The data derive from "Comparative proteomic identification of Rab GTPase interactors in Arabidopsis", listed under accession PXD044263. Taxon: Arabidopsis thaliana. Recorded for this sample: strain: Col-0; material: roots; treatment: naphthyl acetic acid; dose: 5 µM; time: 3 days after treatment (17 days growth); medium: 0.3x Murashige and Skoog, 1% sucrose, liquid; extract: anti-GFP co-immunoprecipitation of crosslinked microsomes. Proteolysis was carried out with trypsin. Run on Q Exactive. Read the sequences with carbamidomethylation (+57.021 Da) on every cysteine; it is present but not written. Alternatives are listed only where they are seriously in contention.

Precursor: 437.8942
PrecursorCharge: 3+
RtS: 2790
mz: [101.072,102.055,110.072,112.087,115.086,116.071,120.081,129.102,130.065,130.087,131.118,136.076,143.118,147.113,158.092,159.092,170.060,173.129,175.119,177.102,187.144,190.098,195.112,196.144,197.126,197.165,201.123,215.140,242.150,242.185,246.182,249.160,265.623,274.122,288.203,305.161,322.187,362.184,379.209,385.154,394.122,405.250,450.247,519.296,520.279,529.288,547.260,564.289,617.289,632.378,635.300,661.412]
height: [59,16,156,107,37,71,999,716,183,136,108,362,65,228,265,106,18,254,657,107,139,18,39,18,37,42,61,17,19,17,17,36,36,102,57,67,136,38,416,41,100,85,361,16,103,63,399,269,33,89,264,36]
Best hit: KLYDDLNAGFR (very high)
Modifications: none; Monoisotopic mass: 1310.6619 Da; Precursor error: -0.9 ppm; Cleavages seen: 9 of 10; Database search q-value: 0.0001; Measured neutral mass: 1310.661 Da
Peak identities: {"y1": 175.119, "y2": 322.187, "y3": 379.209, "y4": 450.247, "y5": 564.289, "b2": 242.185, "b3": 405.250, "b4": 520.279, "b5": 635.300, "y1-NH3": 158.092, "y2-NH3": 305.161, "y3-NH3": 362.184, "y5-NH3": 547.260, "b5-H2O": 617.289, "YDD internal": 394.122, "R-NH3 immonium": 112.087, "F immonium": 120.081, "Y immonium": 136.076}